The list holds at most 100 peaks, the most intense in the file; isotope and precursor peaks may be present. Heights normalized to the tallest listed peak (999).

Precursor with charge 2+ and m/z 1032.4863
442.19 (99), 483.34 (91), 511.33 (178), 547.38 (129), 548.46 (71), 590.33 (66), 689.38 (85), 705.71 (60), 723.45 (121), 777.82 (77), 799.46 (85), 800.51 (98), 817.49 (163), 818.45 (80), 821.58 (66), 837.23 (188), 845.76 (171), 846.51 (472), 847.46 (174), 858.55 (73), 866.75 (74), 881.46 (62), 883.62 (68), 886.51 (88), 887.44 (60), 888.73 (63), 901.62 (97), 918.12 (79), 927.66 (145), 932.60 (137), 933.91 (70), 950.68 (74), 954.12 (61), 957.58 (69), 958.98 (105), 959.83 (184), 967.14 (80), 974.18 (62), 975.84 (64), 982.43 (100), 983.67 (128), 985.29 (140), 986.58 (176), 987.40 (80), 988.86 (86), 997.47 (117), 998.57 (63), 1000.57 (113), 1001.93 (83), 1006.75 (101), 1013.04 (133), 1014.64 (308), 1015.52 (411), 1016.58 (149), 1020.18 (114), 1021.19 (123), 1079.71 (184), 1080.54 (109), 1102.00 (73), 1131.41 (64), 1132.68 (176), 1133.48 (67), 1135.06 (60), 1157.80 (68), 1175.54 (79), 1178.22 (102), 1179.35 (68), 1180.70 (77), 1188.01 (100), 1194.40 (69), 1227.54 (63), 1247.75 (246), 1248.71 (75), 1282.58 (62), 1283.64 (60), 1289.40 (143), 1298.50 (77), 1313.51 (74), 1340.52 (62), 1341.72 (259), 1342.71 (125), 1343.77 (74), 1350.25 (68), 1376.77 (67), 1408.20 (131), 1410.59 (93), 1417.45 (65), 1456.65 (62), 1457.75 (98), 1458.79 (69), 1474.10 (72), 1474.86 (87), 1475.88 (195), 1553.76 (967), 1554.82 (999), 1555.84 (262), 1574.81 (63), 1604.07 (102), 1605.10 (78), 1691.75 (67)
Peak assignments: y6 689.38 | y7 +Q 817.49 | y8 +D 932.60 | y9 +F 1079.71 | y11 +YV 1341.72 | y13 +PD 1553.76 | y15 2+ +YH 927.66 | b4 511.33 | b6 +PD 723.45 | b7 +Y 886.51 | b9 +VF 1132.68 | b10 +D 1247.75 | b12 +QV 1474.86 | y7-H2O 799.46 | y7-NH3 800.51 | b12-NH3 1457.75 | a4 483.34 | a7 858.55 | a8 957.58 | y7 iso1 818.45 | b7 iso1 887.44 | y9 iso1 1080.54 | b9 iso1 1133.48 | b10 iso1 1248.71 | y11 iso1 1342.71 | b12-NH3 iso1 1458.79 | y13 iso1 1554.82
ID: PLYHPDYVFDQVEQADK, confident, 99%
Molecular formula: C95H134N22O30
Calculated monoisotopic mass: 2062.9636 Da
Precursor error: -2.7 ppm
Bond coverage: 9 of 16
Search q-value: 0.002
Cleavage: one end was not made by the enzyme

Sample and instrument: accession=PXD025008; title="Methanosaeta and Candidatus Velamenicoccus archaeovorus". Sample conditions: run type: fraction series; organism: Methanosaeta and Candidatus Velamenicoccus archaeovorus (enrichment culture); material: cells; medium: methanogenic medium with limonene as carbon source; fraction: gel slice 10. Proteolytic enzyme: trypsin. MS instrument: LTQ Orbitrap Velos | fragmentation: CID. Fragment masses are of low resolution, good to about 0.5 m/z.